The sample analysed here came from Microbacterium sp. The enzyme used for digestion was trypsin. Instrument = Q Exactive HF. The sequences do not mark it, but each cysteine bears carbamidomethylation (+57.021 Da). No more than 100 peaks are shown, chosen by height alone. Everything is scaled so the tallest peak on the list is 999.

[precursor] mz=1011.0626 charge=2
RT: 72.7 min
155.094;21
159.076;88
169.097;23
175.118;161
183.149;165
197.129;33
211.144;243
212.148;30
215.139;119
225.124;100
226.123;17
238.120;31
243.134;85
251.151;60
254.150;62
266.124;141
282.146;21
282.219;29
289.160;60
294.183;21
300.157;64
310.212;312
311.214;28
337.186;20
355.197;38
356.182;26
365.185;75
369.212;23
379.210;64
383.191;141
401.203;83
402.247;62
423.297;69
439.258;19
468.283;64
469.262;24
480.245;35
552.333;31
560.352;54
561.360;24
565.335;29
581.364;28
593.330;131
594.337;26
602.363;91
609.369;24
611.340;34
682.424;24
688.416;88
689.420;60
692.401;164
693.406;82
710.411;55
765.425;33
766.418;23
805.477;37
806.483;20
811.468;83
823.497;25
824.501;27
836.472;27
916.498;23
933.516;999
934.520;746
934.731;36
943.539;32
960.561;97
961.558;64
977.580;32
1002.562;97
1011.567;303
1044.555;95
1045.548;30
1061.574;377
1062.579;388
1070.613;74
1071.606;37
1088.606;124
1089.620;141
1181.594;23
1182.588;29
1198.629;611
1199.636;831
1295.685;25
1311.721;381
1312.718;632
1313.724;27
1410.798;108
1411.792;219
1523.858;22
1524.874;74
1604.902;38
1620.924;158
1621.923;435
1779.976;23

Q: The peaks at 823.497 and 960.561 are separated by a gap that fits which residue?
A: The spacing of 137.064 matches histidine (H), whose residue mass is 137.059.

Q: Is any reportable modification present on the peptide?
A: No.

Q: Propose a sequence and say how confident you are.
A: ELGTPLVIHQPAYSILNR - 99%

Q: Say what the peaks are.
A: 933.516 [y8] | 1199.636 [y10 M+1] | 934.520 [y8 M+1] | 1198.629 [y10] | 1062.579 [y9 M+1] | 1311.721 [y11] | 1061.574 [y9] | 310.212 [internal PLV] | 211.144 [internal PL] | 183.149 [internal PL-CO] | 692.401 [b7-H2O] | 175.118 [y1] | 1620.924 [y14] | 266.124 [internal HQ] | 383.191 [b4-H2O] | 593.330 [b11^2] | 1088.606 [b10] | 215.139 [a2] | 1410.798 [y12] | 225.124 [b2-H2O] | 960.561 [b9] | 1002.562 [precursor-NH3^2] | 1044.555 [y9-NH3] | 602.363 [y5] | 688.416 [internal PLVIHQ] | 159.076 [internal GT] | 243.134 [b2] | 401.203 [b4] | 693.406 [b7-H2O M+1] | 1070.613 [b10-H2O] | 423.297 [internal PLVI] | 300.157 [b3] | 961.558 [b9 M+1] | 379.210 [internal IHQ] | 402.247 [y3] | 689.420 [internal PLVIHQ M+1] | 251.151 [internal IH] | 289.160 [y2] | 710.411 [b7] | 560.352 [internal PLVIH] | 805.477 [b8-H2O] | 480.245 [b5-H2O] | 611.340 [b6] | 765.425 [y6] | 212.148 [internal PL M+1] | 1182.588 [y10-NH3 M+1] | 311.214 [internal PLV M+1] | 836.472 [y7] | 823.497 [b8] | 561.360 [internal PLVIH M+1] | 169.097 [internal PA] | 1181.594 [y10-NH3] | 369.212 [internal LGTP] | 916.498 [y8-NH3] | 1523.858 [y13] | 282.146 [b3-H2O] | 806.483 [b8-H2O M+1]

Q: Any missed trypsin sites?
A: Zero missed sites.

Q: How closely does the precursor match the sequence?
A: The computed m/z is 1011.0626; the error is therefore 0.0 ppm.

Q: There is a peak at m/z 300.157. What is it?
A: What appears at m/z 300.157 is b3, namely the first 3 residues (ELG), charge 1+.